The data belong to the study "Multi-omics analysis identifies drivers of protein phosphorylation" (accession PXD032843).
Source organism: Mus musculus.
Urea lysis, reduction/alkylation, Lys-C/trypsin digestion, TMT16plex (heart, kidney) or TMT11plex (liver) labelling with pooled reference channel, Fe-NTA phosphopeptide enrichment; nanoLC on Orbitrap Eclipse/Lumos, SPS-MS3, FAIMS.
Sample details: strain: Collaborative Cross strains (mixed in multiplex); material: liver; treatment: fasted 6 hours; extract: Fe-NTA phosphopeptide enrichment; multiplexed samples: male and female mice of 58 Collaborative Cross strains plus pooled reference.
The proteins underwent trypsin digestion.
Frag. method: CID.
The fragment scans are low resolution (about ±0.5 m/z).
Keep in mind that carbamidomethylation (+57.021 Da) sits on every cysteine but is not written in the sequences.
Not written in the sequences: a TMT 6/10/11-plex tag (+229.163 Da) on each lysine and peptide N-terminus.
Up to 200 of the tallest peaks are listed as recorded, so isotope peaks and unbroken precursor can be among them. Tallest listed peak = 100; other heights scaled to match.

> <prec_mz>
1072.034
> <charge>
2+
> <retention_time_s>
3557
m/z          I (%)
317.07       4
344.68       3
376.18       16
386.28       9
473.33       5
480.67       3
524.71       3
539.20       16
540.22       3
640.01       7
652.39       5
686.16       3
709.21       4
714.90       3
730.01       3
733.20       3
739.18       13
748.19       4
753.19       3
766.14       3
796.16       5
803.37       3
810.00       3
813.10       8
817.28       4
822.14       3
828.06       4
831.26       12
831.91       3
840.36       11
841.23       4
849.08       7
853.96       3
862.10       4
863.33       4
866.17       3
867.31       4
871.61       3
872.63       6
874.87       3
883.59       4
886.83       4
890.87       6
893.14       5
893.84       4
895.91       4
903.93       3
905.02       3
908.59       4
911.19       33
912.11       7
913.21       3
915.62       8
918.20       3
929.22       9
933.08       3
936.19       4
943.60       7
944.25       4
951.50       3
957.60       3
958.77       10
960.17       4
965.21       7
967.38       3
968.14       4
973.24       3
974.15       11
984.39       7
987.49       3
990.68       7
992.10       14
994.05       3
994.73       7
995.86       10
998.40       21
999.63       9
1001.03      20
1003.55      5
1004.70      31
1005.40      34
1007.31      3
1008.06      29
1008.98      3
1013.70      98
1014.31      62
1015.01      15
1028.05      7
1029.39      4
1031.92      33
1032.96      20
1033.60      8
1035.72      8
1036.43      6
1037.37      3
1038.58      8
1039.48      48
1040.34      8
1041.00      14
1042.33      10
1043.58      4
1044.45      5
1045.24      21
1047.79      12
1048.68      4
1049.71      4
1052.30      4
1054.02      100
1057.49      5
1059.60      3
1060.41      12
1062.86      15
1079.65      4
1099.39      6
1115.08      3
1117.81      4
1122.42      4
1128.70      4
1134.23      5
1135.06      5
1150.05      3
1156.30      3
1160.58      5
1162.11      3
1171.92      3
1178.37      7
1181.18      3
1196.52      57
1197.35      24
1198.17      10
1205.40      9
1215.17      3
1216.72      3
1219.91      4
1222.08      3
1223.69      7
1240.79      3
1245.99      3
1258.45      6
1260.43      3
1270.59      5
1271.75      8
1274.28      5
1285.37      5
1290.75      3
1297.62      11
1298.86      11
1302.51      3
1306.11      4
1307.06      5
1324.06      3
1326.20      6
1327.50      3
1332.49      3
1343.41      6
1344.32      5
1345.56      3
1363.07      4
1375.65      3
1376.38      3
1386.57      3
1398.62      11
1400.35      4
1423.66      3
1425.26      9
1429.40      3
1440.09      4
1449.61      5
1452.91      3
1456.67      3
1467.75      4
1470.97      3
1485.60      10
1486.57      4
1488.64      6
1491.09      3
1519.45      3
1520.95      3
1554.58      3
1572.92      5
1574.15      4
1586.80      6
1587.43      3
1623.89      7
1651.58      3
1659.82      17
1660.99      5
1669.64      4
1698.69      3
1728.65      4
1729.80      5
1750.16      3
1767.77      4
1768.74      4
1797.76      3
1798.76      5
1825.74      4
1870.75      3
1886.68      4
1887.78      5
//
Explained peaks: y9 (1196.52), y9 isotope (1197.35), y7 (998.40), y14 (1659.82), y1 (376.18), y2 (539.20), p-H2O++ (1062.86), y4 (739.18), y11 (1398.62), y10 (1297.62), y5 (840.36), y12 (1485.60), b7-H2O (929.22), b11-H3PO4 (1205.40), y8 (1099.39), b11-H2O (1285.37), y14 isotope (1660.99), b1 (317.07), y12 isotope (1486.57), b6-H3PO4 (748.19), b15-H3PO4 (1669.64), y5 isotope (841.23), y2 isotope (540.22)
Peptide: SS(ph)SSSTTPTSATSLYK
Conf.: 0.55
Competing matches: S(ph)SSSSTTPTSATSLYK, 0.20; SSS(ph)SSTTPTSATSLYK, 0.20
The peaks do not settle the modification site.
From protein: Cingulin-like protein 1 (Cgnl1, Q6AW69)